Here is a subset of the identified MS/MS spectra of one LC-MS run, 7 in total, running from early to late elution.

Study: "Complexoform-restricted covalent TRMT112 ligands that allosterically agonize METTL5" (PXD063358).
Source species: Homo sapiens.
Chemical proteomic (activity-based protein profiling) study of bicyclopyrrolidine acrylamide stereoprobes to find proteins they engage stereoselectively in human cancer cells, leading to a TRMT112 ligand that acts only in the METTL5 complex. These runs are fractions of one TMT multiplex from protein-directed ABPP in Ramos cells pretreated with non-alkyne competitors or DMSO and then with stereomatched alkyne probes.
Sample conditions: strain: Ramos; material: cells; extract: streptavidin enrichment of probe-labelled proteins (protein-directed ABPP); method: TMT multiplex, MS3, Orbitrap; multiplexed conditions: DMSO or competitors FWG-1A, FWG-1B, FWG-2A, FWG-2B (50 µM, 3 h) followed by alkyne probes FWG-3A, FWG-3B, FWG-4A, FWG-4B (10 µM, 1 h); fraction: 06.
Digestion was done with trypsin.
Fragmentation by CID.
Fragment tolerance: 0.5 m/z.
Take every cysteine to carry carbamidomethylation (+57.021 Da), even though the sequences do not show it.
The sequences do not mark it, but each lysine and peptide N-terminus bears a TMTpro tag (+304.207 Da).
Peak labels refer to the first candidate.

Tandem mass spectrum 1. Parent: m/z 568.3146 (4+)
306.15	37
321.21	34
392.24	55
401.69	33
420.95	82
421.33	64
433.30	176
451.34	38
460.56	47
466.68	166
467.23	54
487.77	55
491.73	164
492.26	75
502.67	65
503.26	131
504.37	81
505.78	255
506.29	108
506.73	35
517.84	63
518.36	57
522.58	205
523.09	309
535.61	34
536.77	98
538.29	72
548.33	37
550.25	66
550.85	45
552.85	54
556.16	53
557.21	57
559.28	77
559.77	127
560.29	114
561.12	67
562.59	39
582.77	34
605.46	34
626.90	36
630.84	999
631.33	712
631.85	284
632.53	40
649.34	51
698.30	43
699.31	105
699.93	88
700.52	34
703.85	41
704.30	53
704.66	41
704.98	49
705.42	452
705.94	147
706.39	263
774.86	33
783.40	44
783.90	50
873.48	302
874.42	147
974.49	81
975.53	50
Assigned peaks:
* 630.84 = y9^2+
* 420.95 = y9^3+
* 699.31 = y10^2+
* 466.68 = y10^3+
* 783.40 = y12^2+
* 523.09 = y12^3+
* 392.24 = b1
* 705.42 = b4
* 873.48 = b6
* 505.78 = b7^2+
* 704.98 = b11^2+
* 548.33 = a3
* 874.42 = b6 13C
Proposed peptides:
1. SPSEPAHPEATTPGKR [90%]

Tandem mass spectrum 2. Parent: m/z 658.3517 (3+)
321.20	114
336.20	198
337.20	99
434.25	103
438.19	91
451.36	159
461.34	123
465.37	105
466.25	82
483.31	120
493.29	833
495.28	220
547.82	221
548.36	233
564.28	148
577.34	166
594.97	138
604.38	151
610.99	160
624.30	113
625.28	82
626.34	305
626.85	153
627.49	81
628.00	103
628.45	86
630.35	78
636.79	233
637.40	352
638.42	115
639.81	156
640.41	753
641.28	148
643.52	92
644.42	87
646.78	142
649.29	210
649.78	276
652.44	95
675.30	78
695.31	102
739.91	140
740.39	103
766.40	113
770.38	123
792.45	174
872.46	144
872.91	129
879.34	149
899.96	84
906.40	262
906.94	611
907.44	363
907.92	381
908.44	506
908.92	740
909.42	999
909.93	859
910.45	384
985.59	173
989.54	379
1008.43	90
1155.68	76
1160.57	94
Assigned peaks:
* 495.28 = y3
* 624.30 = y4
* 695.31 = y5
* 766.40 = y6
* 879.34 = y7
* 1008.43 = y8
* 770.38 = y10^2+
* 434.25 = b1
* 483.31 = b3^2+
* 547.82 = b4^2+
* 604.38 = b5^2+
* 639.81 = b6^2+
* 675.30 = b7^2+
* 739.91 = b8^2+
* 899.96 = b10^2+
* 652.44 = prec-H2O^3+
Proposed peptides:
1. EKVELAAECCR [90%]

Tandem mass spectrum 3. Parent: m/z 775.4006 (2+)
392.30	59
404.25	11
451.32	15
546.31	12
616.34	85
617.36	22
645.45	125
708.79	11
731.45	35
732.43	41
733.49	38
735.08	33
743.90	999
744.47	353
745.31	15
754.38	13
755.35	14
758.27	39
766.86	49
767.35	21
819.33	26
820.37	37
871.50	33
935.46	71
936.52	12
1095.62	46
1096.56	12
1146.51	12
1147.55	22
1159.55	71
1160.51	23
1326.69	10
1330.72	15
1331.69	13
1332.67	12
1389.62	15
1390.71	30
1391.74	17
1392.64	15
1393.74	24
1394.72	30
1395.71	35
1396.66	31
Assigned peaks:
* 819.33 = y7
* 616.34 = b3
* 731.45 = b4
* 871.50 = a6
* 617.36 = b3 13C
Proposed peptides:
1. VLVDAPCSNDR [90%]

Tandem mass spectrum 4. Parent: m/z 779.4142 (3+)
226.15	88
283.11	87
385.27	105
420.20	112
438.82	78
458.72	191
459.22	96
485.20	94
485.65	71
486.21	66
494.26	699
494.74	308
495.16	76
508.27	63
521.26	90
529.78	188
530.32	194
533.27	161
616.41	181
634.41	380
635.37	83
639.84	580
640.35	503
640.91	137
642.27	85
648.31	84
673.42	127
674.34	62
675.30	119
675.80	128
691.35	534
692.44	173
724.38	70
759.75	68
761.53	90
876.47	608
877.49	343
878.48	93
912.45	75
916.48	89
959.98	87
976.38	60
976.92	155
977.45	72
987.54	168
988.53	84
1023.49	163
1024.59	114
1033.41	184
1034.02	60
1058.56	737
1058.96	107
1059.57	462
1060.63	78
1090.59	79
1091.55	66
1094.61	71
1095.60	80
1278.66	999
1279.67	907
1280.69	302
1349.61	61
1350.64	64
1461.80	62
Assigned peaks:
* 385.27 = y3
* 642.27 = y5
* 876.47 = y7
* 438.82 = y7^2+
* 1023.49 = y8
* 1094.61 = y9
* 1278.66 = y11
* 639.84 = y11^2+
* 1349.61 = y12
* 675.80 = y12^2+
* 420.20 = b1
* 533.27 = b2
* 634.41 = b3
* 691.35 = b4
* 916.48 = b6
* 458.72 = b6^2+
* 987.54 = b7
* 494.26 = b7^2+
* 1058.56 = b8
* 529.78 = b8^2+
* 912.45 = b15^2+
* 976.92 = b16^2+
* 1033.41 = b17^2+
* 616.41 = b3-H2O
* 673.42 = b4-H2O
* 648.31 = b11-H2O^2+
* 635.37 = b3 13C
* 674.34 = b4-H2O 13C
* 692.44 = b4 13C
* 877.49 = y7 13C
* 988.53 = b7 13C
* 1024.59 = y8 13C
* 1279.67 = y11 13C
* 1350.64 = y12 13C
Proposed peptides:
1. DITGPQAAPSAFPHQELPR [99%]

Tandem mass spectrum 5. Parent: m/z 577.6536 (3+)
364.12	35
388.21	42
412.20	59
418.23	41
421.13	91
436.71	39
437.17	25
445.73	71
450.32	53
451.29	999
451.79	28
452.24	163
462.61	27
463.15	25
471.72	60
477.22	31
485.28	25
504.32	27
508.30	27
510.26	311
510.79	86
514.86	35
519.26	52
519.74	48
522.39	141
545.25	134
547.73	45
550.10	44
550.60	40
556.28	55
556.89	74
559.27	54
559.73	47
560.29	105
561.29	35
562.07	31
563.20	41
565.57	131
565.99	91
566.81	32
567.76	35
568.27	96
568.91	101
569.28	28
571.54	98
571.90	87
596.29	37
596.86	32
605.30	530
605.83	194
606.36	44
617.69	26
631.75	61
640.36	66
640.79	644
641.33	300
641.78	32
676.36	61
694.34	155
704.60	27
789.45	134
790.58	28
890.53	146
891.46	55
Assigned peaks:
* 451.29 = y1
* 522.39 = y2
* 694.34 = y4
* 421.13 = y5^2+
* 471.72 = y6^2+
* 418.23 = b1
* 789.45 = b4
* 890.53 = b5
* 605.30 = b8^2+
* 640.79 = b9^2+
* 504.32 = y2-H2O
* 510.26 = b6-H2O^2+
* 571.90 = prec-H2O^3+
* 790.58 = b4 13C
* 891.46 = b5 13C
Proposed peptides:
1. LEELTM[Oxidation]DGAK [99%]

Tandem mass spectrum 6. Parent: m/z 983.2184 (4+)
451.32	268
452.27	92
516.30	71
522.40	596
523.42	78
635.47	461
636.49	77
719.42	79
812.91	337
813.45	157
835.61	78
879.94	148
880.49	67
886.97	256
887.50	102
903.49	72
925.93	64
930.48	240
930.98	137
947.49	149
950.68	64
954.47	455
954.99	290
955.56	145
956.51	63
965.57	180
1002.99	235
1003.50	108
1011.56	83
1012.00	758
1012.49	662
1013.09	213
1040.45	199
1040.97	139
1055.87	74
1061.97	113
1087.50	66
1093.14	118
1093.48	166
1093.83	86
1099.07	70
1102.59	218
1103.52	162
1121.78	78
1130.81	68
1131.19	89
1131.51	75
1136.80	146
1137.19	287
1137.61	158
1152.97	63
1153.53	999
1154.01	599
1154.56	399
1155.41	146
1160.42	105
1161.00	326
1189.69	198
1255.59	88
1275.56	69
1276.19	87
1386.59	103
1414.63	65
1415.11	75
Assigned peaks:
* 451.32 = y1
* 522.40 = y2
* 635.47 = y3
* 835.61 = y5
* 950.68 = y6
* 812.91 = y12^2+
* 925.93 = y14^2+
* 954.47 = y15^2+
* 1414.63 = y23^2+
* 719.42 = b5
* 903.49 = b7
* 1102.59 = b10
* 886.97 = b16^2+
* 930.48 = b17^2+
* 1012.00 = b18^2+
* 1040.45 = b19^2+
* 1153.53 = b21^2+
* 1002.99 = b18-H2O^2+
* 452.27 = y1 13C
* 523.42 = y2 13C
* 636.49 = y3 13C
* 1103.52 = b10 13C
Proposed peptides:
1. ANDGGLAAGAPAM[Oxidation]HM[Oxidation]ASYGPEPCTDNSDSLIAK [90%]

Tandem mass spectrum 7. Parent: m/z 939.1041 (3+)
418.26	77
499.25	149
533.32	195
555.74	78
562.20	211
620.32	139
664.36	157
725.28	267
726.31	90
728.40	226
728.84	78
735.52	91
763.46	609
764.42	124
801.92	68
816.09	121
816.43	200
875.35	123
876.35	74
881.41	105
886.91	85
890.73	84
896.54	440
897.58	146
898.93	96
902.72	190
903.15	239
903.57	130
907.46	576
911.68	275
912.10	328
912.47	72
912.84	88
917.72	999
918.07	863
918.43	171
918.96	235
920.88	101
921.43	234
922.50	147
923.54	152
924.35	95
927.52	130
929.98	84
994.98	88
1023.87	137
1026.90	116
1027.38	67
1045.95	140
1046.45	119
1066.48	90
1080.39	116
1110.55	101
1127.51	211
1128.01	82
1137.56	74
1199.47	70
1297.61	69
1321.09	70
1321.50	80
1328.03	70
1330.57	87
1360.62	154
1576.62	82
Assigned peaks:
* 562.20 = y6
* 725.28 = y7
* 881.41 = y9
* 1066.48 = y11
* 1360.62 = y13
* 1576.62 = y15
* 1026.90 = y19^2+
* 533.32 = b2
* 664.36 = b3
* 763.46 = b4
* 499.25 = b6^2+
* 1110.55 = b7
* 555.74 = b7^2+
* 620.32 = b8^2+
* 728.40 = b10^2+
* 801.92 = b11^2+
* 875.35 = b12^2+
* 1045.95 = b16^2+
* 1127.51 = b17^2+
* 1321.50 = b22^2+
* 921.43 = y10-NH3
* 726.31 = y7 13C
* 764.42 = b4 13C
* 922.50 = y10-NH3 13C
Proposed peptides:
1. LDMVPHLETDM[Oxidation]M[Oxidation]QGGVYGSGGER [99%]